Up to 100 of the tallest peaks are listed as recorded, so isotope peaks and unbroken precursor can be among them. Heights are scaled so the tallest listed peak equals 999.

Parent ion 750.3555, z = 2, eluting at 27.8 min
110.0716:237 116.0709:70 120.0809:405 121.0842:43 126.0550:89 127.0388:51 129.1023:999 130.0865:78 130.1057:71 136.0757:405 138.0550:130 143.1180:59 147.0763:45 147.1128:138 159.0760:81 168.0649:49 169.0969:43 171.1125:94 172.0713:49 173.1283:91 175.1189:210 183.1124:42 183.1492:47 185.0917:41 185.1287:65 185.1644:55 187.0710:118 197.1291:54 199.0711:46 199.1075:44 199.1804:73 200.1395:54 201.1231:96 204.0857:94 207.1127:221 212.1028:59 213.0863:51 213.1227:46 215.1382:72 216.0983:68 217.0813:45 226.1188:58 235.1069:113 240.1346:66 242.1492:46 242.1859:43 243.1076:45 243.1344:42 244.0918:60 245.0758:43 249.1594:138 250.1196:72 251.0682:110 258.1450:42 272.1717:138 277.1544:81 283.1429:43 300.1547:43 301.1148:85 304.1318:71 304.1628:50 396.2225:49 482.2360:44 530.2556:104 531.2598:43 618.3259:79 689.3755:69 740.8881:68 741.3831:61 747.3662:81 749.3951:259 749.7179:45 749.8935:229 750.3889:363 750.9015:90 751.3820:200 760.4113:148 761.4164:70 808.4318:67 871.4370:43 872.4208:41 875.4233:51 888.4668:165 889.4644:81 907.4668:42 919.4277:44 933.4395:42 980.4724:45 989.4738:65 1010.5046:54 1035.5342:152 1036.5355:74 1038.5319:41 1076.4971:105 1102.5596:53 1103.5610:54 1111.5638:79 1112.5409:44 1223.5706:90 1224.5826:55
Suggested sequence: LYFSNQEGLDASR, probability 90%
Modifications: none | Formula: C65H98N18O23 | Calculated mass: 1498.7052 Da | Precursor error: -5.8 ppm | Bonds covered: 7 of 12 | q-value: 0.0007 | Precursor neutral mass: 1498.696 Da | Order not fixed by the main ion series: L1-Y2, G8-S12
Assignments: 120.0809 -> immonium F, 121.0842 -> immonium F isotope, 136.0757 -> immonium Y, 175.1189 -> y1, 249.1594 -> a2, 277.1544 -> b2, 300.1547 -> int. EGL, 396.2225 -> a3, 618.3259 -> y6, 747.3662 -> y7, 875.4233 -> y8, 989.4738 -> y9, 1076.4971 -> y10, 1223.5706 -> y11, 1224.5826 -> y11 isotope

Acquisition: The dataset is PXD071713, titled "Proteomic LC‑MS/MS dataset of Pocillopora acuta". Species: Pocillopora acuta. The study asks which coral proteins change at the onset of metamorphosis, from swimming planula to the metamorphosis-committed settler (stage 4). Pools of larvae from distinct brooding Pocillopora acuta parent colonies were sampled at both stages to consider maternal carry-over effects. Experimental condition: material: whole larvae (pool of 10); time: planula larva. Digestion of the proteins employed trypsin. The instrument was Q Exactive HF, and the fragmentation method was HCD.